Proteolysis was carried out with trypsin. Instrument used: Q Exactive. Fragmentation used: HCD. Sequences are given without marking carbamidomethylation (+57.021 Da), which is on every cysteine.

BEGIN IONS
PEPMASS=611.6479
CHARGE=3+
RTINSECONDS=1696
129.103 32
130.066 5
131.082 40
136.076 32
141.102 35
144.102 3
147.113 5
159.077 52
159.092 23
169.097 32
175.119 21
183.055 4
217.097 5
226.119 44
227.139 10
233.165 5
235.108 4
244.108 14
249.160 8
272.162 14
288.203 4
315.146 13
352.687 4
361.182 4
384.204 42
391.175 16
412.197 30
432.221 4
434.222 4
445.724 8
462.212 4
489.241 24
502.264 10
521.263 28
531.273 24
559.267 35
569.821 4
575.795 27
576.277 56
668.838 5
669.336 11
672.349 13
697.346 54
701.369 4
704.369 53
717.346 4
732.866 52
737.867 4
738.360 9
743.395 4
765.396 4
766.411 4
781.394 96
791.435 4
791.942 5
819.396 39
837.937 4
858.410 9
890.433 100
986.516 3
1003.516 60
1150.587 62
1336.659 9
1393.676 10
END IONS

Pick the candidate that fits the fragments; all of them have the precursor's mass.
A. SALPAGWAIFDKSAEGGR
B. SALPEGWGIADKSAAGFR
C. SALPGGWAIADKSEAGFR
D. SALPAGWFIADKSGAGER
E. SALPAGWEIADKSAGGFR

D fits best. Matched b and y ions stand at 17 for A, 6 for B, 7 for C, 25 for D and 12 for E.

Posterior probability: 0.99
What each peak is:
y1 175.12
y3 361.18
y4 432.22
y5 489.24
y6 576.28
y7 704.37
y7^2 352.69
y8 819.40
y9 890.43
y9^2 445.72
y10 1003.52
y10^2 502.26
y11 1150.59
y11^2 575.80
y12 1336.66
y12^2 668.84
y13 1393.68
y13^2 697.35
y14^2 732.87
y15^2 781.39
y15^3 521.26
y16^2 837.94
b2 159.08
b3 272.16
b14^2 701.37
b16^2 765.40
a2 131.08
internal PA-CO 141.10
internal PA 169.10
internal PAG 226.12
internal GW 244.11
internal AGW 315.15
internal GWF 391.18
internal PAGW 412.20
internal AGWF 462.21
internal PAGWF 559.27
internal PAGWFI 672.35
immonium W 159.09